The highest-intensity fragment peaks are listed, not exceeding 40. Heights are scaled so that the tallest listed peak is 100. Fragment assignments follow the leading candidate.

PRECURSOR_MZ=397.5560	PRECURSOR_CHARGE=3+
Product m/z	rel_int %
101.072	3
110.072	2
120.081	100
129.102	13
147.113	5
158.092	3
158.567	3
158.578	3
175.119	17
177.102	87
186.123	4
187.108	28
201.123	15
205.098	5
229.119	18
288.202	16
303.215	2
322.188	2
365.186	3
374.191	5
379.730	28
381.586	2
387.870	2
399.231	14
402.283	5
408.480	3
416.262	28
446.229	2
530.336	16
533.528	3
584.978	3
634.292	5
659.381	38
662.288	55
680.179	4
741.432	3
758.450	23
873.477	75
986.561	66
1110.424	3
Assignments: {"y1+ +K": 147.113, "y2+ +R": 303.215, "y3+ +V": 402.283, "y4+ +Q": 530.336, "y5+ +E": 659.381, "y6+ +V": 758.450, "y6++": 379.730, "y7+ +D": 873.477, "y8+ +I": 986.561, "b2+ +GF": 205.098, "y1-H2O+": 129.102, "y6-NH3+": 741.432, "a2+": 177.102, "ID-CO internal": 201.123, "ID internal": 229.119, "imm(Q)": 101.072, "imm(F)": 120.081}
Assignment: GFIDVEQVRK
Confidence: 99%
Chemical formula: C53H87N15O16
Calculated mass: 1189.6455 Da
Precursor mass error: +0.5 ppm
Share of listed intensity explained: 71%
Bond coverage: 8 of 9
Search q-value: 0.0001
Organism: Escherichia coli
Measured neutral mass: 1189.646 Da

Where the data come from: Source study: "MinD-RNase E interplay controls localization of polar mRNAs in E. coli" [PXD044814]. This sample is of Escherichia coli origin. Recorded for this sample: strain: chi1488 (minicell-producing); material: minicells (cell poles); extract: anti-GFP pull-down of MS2-GFP-bound RNA, on-bead tryptic digest. Protease: trypsin. For these measurements the instrument was Q Exactive Plus. Charge deconvolution was applied to those fragments whose charge was readable.